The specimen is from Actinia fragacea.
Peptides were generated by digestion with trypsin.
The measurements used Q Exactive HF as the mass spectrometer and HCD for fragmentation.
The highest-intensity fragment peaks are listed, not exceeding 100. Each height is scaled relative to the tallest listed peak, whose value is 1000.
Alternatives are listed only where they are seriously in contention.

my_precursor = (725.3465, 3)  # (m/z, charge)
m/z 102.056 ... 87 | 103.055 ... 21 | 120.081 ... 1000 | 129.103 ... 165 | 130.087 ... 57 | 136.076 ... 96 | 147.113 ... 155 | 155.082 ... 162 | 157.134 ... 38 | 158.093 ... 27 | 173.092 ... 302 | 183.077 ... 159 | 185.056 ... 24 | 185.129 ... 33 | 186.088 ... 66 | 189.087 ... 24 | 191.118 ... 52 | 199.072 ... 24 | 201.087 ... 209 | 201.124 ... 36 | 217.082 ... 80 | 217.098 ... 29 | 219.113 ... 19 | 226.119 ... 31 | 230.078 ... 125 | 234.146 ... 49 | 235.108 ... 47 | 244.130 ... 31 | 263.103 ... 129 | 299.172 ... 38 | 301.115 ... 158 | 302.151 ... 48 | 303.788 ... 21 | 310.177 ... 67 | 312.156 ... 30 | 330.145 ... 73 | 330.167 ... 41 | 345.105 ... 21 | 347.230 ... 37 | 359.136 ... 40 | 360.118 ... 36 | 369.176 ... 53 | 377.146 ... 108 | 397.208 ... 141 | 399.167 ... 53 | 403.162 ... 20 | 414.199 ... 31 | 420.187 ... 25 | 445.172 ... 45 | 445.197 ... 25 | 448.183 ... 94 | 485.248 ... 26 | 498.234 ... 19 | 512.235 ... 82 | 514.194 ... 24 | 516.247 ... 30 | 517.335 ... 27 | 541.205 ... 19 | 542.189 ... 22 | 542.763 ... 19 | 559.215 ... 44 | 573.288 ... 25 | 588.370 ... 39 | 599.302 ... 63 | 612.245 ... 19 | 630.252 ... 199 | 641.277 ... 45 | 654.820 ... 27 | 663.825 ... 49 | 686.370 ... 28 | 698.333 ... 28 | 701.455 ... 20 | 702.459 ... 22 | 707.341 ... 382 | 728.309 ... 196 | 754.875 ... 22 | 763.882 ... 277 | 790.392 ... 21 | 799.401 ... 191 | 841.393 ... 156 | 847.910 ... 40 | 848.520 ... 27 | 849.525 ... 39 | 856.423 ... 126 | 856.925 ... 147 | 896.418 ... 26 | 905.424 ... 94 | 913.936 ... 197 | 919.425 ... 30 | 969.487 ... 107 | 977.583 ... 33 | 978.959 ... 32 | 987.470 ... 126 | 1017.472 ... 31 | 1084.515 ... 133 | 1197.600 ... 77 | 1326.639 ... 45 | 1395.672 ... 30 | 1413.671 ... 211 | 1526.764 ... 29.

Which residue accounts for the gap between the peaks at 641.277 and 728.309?
The step is 87.032; serine (S) has residue mass 87.032 and matches it.

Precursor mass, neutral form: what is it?
Neutral mass = 3 × (m/z − 1.00728) = 2173.018 Da.

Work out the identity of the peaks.
a1 at 102.056; imm(F) at 120.081; y1-H2O at 129.103; y1-NH3 at 130.087; imm(Y) at 136.076; y1 at 147.113; int AI-CO at 157.134; int NA-CO at 158.093; a2 at 173.092; b2-H2O at 183.077; int AI at 185.129; int NA at 186.088; int SE-CO at 189.087; int AF-CO at 191.118; int SE-H2O at 199.072; b2 at 201.087; int IS at 201.124; int SE at 217.082; int AF at 219.113; int DN at 230.078; int FD-CO at 235.108; int DK at 244.130; int FD at 263.103; int NAI at 299.172; int DNA at 301.115; y2 at 310.177; int ISE-H2O at 312.156; b3-H2O at 330.145; int ISE at 330.167; int FDN at 377.146; y3 at 397.208; int DNAI at 414.199; b4-H2O at 445.172; int AFDN at 448.183; y8 2+ at 485.248; y4 at 512.235; y9 2+ at 542.763; b5-H2O at 559.215; y10 2+ at 599.302; b6-H2O at 630.252; y5 at 641.277; y11-H2O 2+ at 654.820; y11 2+ at 663.825; y12-H2O 2+ at 698.333; y12 2+ at 707.341; y6 at 728.309; y13-H2O 2+ at 754.875; y13 2+ at 763.882; y14-H2O 2+ at 790.392; y14 2+ at 799.401; y7 at 841.393; y15-NH3 2+ at 847.910; y15 2+ at 856.423; y15 2+ iso1 at 856.925; y16-NH3 2+ at 905.424; y16 2+ at 913.936; y8 at 969.487; y17-NH3 2+ at 978.959; y17 2+ at 987.470; y9 at 1084.515; y10 at 1197.600; y11 at 1326.639; y12-H2O at 1395.672; y12 at 1413.671; y13 at 1526.764

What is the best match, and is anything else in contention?
1. EAFDNAISELDKLSEDSYK (99%)